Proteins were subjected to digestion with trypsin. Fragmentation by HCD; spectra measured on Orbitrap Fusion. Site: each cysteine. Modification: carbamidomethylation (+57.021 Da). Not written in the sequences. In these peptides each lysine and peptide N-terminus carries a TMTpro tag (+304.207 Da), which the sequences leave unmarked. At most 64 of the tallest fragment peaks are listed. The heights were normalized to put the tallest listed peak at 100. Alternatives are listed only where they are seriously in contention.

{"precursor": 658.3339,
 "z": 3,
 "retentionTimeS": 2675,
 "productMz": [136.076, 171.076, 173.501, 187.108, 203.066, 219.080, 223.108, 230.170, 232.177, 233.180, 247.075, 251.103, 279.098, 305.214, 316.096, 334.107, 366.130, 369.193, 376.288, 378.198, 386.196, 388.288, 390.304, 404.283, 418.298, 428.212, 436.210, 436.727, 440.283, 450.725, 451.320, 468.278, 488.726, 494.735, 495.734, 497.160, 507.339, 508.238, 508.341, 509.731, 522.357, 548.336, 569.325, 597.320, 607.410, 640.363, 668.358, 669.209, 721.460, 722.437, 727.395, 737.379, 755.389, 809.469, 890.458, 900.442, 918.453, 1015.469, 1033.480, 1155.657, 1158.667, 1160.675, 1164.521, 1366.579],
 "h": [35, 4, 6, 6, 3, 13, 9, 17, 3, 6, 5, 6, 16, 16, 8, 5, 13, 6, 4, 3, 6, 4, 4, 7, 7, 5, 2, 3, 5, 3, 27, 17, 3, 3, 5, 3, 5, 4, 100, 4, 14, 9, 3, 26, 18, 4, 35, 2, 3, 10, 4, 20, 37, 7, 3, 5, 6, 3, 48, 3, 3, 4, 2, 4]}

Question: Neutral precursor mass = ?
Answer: 1971.980 Da, the result of (m/z minus 1.00728) times 3.

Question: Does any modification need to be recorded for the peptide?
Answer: Nope.

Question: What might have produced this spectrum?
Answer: YEASYDMSDVGK
Probability: 0.99
Other possibilities: none

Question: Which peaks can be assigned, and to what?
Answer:
Imm-Y: 136.076
SD internal: 203.066
MS internal: 219.080
SY-CO internal: 223.108
DM internal: 247.075
SY internal: 251.103
YD internal: 279.098
whole tag: 305.214
DMS-H2O internal: 316.096
DMS internal: 334.107
SYD internal: 366.130
a1+: 440.283
y1+: 451.320
b1+: 468.278
y2+: 508.341
a2+: 569.325
b2+: 597.320
y3+: 607.410
a3+: 640.363
b3+: 668.358
y4+: 722.437
a4+: 727.395
b4-H2O+: 737.379
b4+: 755.389
y5+: 809.469
a5+: 890.458
b5-H2O+: 900.442
b5+: 918.453
b6-H2O+: 1015.469
b6+: 1033.480
b7+: 1164.521
b9+: 1366.579

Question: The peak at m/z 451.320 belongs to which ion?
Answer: Peak at m/z 451.320, assigned y1+: the last residue (K), charge 1+.

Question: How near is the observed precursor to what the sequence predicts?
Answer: Theoretical m/z 658.3321; mass error +2.7 ppm.

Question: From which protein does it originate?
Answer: ATP-dependent 6-phosphofructokinase, platelet type (Pfkp, P47860), residues 764 to 775.